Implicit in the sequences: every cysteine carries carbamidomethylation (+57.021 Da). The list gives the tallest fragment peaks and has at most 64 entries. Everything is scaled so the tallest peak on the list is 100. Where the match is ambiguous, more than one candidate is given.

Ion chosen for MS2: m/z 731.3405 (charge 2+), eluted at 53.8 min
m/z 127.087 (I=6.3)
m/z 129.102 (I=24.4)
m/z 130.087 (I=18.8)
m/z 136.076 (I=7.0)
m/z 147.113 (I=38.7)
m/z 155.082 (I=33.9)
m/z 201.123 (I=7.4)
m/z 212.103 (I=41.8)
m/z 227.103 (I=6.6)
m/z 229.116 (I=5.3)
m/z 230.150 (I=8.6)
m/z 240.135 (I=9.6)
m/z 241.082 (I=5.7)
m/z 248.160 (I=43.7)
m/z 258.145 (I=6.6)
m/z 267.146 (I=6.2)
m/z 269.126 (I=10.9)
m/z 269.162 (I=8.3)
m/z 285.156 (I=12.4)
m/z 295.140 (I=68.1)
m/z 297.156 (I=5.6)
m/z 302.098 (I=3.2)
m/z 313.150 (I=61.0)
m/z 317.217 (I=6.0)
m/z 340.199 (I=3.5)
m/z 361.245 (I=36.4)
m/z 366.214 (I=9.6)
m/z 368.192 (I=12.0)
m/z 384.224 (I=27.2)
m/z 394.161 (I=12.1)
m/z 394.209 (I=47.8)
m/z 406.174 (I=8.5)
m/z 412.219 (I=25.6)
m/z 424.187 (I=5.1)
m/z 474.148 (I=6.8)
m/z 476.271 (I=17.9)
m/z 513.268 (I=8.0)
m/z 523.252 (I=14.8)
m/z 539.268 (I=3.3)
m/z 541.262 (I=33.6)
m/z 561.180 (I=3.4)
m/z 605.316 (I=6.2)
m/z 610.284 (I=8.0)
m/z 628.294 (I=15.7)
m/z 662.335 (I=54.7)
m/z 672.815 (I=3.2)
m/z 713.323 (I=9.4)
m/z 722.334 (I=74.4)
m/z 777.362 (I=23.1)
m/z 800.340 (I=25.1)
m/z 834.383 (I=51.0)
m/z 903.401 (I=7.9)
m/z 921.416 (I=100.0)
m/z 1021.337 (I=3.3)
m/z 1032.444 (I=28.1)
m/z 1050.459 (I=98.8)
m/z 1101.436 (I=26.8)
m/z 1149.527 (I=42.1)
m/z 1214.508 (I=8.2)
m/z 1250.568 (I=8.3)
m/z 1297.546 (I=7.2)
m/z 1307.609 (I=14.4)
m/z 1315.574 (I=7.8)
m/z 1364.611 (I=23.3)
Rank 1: PGGTVESGN[Deamidated]GEDLTK, 99%
Chemical formula: C59H96N16O27
Theoretical neutral mass: 1460.6631 Da
Matched intensity: 89%
Observed mass: 1460.666 Da
Order not shown by the fragments: none
Fragment matches: a2 at 127.087 | y1-18 at 129.102 | y1-17 at 130.087 | y1 at 147.113 | b2 at 155.082 | internal-TV at 201.123 | b3 at 212.103 | internal-VE at 229.116 | y2-18 at 230.150 | internal-GTV-18 at 240.135 | y2 at 248.160 | internal-GTV at 258.145 | a4 at 285.156 | b4-18 at 295.140 | internal-N[Deamidated]GE at 302.098 | b4 at 313.150 | y3 at 361.245 | a5 at 384.224 | b5-18 at 394.209 | b5 at 412.219 | y4 at 476.271 | a6 at 513.268 | b6-18 at 523.252 | b6 at 541.262 | y5 at 605.316 | b7-18 at 610.284 | b7 at 628.294 | y6 at 662.335 | prec-18(2+) at 722.334 | y7 at 777.362 | b9 at 800.340 | y8 at 834.383 | y9-18 at 903.401 | y9 at 921.416 | y10-18 at 1032.444 | y10 at 1050.459 | b12 at 1101.436 | y11 at 1149.527 | b13 at 1214.508 | y12 at 1250.568 | b14-18 at 1297.546 | b14 at 1315.574 | y14 at 1364.611

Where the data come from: The biological source of the sample is Homo sapiens. Conditions of this sample: material: colorectal tissue, microdissected cells (FFPE); clinical group: adenoma. The digest was prepared with trypsin. Peptides were fragmented with HCD.